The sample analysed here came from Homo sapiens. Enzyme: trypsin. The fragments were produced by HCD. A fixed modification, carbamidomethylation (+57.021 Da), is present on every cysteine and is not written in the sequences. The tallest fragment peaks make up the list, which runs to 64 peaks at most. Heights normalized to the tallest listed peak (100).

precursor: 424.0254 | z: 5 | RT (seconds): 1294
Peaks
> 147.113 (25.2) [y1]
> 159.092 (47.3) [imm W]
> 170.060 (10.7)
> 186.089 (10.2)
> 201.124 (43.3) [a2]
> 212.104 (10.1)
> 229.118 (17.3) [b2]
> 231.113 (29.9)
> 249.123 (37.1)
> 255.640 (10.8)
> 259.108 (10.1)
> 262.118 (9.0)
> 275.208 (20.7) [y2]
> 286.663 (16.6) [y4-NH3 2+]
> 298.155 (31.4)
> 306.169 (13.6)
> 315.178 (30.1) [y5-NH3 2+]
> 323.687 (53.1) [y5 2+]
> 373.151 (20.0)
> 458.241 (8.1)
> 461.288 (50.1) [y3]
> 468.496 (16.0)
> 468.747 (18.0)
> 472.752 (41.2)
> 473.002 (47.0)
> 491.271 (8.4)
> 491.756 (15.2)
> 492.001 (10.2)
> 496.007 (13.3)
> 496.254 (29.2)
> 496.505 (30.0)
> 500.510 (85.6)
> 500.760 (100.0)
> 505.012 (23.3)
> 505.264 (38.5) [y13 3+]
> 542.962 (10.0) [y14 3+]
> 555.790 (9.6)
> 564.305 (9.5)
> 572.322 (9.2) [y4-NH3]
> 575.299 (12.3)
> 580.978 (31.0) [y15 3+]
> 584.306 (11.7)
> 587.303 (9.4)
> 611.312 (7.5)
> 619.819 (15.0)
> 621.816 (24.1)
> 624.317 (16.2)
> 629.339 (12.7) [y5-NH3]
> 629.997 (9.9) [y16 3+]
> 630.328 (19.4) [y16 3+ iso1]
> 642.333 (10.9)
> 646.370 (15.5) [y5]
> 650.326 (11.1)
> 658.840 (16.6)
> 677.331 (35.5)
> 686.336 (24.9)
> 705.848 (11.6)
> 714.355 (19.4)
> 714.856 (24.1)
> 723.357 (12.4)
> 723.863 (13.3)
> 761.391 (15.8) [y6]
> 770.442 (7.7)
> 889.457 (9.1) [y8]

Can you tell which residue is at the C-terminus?
The residue is lysine (K).

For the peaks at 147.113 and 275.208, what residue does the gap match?
The residue matching the gap of 128.095 is lysine (K), residue mass 128.095.

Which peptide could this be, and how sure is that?
VEFNIRKPNEGADGQWKK [99%]

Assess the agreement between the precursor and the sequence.
The calculated m/z is 424.0245, so the error is +2.1 ppm.